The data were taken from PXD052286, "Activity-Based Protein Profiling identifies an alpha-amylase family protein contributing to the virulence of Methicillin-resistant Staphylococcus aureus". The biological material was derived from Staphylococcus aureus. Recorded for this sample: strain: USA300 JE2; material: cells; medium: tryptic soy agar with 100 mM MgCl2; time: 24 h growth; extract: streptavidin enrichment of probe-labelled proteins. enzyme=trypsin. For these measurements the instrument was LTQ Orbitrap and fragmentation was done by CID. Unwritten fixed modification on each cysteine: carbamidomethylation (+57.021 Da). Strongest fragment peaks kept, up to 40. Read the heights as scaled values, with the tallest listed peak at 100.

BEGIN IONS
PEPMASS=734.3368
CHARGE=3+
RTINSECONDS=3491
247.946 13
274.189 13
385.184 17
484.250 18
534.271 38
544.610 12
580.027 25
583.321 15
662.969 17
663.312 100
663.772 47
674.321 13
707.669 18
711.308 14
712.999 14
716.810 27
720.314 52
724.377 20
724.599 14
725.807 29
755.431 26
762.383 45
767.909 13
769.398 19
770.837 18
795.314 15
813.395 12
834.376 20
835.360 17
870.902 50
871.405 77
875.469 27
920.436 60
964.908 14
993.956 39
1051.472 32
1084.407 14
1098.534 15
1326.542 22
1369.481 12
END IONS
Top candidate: VDM[Oxidation]VDDEELLELVEMEVR + a sodium ion in place of a proton (+21.982 Da) (site open) - 0.90
Source protein: Elongation factor Tu (tuf, P64028); Residues: 138-155; Measured neutral mass: 2199.989 Da
Identified fragments: 274.189 is y2; 534.271 is y4; 663.312 is y5; 762.383 is y6; 875.469 is y7; 813.395 is y13 2+; 870.902 is y14 2+; 920.436 is y15 2+; 993.956 is y16 2+; 662.969 is y16 3+; 1051.472 is y17 2+; 1084.407 is b9; 1326.542 is b11; 871.405 is y14 2+ isotope